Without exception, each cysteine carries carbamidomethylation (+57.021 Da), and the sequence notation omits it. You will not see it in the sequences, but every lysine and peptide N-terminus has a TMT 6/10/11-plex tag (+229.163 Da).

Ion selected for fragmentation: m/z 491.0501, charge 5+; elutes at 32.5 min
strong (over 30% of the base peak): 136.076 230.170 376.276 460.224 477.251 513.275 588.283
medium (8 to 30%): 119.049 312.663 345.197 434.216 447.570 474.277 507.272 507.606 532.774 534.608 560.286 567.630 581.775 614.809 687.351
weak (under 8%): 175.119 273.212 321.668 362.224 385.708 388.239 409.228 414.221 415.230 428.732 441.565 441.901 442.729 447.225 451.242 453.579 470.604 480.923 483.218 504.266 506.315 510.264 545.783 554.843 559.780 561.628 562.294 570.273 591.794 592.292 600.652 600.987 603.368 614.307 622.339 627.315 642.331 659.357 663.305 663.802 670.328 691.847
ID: no reliable match
Precursor neutral mass: 2450.214 Da

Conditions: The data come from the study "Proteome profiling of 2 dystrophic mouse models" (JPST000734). This one is from Mus musculus. Muscle cryosections lysed in SDS, filter-aided digestion with trypsin, TMT10plex labelling, IPG-IEF pH 3.7-4.9 peptide fractionation; nanoLC C18 with DMSO/formic acid gradient, Q Exactive data-dependent top-5 HCD. Conditions of this sample: strain: C57BL/6 background; material: tibialis anterior muscle; health: mixed: healthy and Duchenne muscular dystrophy models; time: 80 weeks of age; multiplexed genotypes: wild type, mdx, mdx52 (3 mice each); fraction: IEF fraction 38. Proteins were cut into peptides with trypsin. MS instrument: Q Exactive | fragmentation: HCD.